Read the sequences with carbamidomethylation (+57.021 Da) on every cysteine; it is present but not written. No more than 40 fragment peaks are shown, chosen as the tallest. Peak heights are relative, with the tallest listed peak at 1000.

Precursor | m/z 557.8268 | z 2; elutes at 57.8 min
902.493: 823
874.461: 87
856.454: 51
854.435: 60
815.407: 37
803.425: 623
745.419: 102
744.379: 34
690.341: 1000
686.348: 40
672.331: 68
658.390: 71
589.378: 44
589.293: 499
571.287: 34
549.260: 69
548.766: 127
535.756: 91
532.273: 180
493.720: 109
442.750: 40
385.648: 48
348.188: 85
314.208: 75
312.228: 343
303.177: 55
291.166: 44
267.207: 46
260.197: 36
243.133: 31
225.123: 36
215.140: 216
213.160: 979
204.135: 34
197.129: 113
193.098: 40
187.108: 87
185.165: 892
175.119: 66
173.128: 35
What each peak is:
a2 185.165
y2-17 187.108
IT-18 internal 197.129
y2 204.135
b2 213.160
IT internal 215.140
y3 291.166
b3 312.228
VIT internal 314.208
y4 348.188
y10-18^2 442.750
y6 532.273
y7-18 571.287
y7 589.293
y8-18 672.331
y8 690.341
y9 803.425
y10 902.493
Match: LVVITGPSGSGK
How sure: almost certain
Mods: none
Elemental formula: C49H87N13O16
Intensity explained: 82%
Protein match: UvrABC system protein A (uvrA, O66911)
Observed mass: 1113.639 Da
Stretches of unproven order: L1-V2, P7-S8, G11-K12

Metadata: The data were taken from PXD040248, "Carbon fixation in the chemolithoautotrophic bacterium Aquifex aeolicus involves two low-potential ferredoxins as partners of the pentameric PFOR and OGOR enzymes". The specimen is from Aquifex aeolicus. Conditions of this sample: strain: VF5; material: cells; medium: SME mineral medium with thiosulfate under H2/CO2; time: late exponential phase; extract: total protein extract (5% SDS), S-Trap digestion. The peptides result from digestion with trypsin. MS2 spectra: HCD, acquired on Q Exactive.